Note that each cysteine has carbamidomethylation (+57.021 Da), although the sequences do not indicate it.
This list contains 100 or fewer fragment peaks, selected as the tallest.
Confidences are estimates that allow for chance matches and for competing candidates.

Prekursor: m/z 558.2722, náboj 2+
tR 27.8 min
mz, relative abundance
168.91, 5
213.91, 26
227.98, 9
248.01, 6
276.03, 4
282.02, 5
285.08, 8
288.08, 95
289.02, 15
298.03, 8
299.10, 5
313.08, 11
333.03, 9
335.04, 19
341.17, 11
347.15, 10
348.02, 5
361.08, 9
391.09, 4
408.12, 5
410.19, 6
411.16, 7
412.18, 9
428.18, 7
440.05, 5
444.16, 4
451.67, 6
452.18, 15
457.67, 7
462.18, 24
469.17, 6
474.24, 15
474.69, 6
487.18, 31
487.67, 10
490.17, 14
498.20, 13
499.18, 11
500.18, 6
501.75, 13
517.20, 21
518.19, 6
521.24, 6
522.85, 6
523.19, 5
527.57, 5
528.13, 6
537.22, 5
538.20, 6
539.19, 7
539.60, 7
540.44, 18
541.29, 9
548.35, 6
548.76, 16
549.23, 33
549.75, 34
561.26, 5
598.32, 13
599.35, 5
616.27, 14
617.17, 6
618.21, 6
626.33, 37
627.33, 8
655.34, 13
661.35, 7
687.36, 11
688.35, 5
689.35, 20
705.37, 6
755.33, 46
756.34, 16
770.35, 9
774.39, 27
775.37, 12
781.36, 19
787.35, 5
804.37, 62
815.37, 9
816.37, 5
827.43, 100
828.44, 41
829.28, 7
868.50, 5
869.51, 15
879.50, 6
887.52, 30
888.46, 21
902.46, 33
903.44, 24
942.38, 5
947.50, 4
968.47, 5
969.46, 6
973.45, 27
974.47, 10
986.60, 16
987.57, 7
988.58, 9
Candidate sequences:
1. AAAFEAGYSTK (confidence 0.99)
Modified residues: none
Mass error: +0.3 ppm
Bonds covered: 9 of 10
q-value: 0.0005
Neutral mass: 1114.530 Da
Assigned peaks: y3 335.04 | y4 498.20 | y6 626.33 | y7 755.33 | y8 902.46 | y8^2 451.67 | y9 973.45 | y9^2 487.18 | b4 361.08 | b5 490.17 | b6 561.26 | b8 781.36 | b9 868.50 | b10 969.46 | y5-H2O 537.22 | y5-NH3 538.20 | a5 462.18 | p-H2O^2 549.75 | y6 M+1 627.33 | y7 M+1 756.34 | y8 M+1 903.44 | y9 M+1 974.47

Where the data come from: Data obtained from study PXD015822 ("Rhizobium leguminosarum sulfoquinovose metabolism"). Source organism: Rhizobium cf. leguminosarum. Recorded for this sample: material: whole cell lysate; treatment: sulfoquinovose. Peptides were generated by digestion with trypsin. Note that the data were acquired on LTQ Orbitrap Elite with CID fragmentation. Fragments were measured at unit resolution, so match them within 0.5 m/z.